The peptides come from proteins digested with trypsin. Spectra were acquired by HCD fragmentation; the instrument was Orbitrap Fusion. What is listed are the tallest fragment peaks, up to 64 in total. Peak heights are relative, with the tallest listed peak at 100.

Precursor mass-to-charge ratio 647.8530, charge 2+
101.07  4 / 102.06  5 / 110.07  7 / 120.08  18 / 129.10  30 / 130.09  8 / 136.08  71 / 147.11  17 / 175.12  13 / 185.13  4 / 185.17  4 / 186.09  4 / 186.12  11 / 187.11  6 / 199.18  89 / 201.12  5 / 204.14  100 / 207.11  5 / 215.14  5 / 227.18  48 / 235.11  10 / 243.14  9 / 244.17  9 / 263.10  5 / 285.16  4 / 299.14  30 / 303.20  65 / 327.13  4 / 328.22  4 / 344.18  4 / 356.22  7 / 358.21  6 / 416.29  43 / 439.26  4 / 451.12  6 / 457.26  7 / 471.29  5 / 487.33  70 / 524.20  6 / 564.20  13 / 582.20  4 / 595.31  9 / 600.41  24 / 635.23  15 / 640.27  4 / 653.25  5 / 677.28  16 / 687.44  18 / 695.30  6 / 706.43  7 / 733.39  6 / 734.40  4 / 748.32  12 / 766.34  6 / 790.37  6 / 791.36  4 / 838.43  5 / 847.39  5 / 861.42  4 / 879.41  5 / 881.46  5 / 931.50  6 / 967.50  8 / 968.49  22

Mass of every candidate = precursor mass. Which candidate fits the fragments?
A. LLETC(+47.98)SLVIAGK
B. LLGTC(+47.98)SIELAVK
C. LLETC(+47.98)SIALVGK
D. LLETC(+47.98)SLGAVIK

(C)
Matches among the b and y ions: 10 for A, 2 for B, 12 for C and 9 for D.

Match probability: 90%
Annotation: 204.14 y2; 199.18 a2; 487.33 y5; 303.20 y3; 227.18 b2; 416.29 y4; 129.10 y1-H2O; 600.41 y6; 687.44 y7; 147.11 y1; 677.28 b6-H2O; 186.12 y2-H2O; 243.14 int(LE); 130.09 y1-NH3; 457.26 b4; 356.22 b3; 790.37 b7-H2O; 695.30 b6; 187.11 y2-NH3; 102.06 imm. E; 215.14 int(LE-CO); 201.12 int(SI); 879.41 b8; 439.26 b4-H2O; 344.18 int(LET); 185.13 int(IA); 328.22 a3